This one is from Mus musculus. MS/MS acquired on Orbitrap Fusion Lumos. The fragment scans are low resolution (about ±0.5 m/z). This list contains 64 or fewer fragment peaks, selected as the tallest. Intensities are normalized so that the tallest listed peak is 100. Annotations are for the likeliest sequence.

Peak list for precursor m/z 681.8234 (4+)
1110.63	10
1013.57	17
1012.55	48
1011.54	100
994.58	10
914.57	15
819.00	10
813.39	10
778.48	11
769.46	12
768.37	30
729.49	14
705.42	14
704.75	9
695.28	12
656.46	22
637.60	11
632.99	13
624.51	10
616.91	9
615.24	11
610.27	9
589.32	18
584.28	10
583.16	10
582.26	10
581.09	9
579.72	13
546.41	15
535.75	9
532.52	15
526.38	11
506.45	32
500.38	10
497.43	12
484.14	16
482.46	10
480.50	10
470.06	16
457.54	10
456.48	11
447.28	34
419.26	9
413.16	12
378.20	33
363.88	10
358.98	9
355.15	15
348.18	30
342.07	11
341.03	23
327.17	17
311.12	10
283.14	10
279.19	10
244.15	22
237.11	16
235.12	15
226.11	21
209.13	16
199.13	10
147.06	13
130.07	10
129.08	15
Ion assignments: no ion series assigned
Candidate: unassigned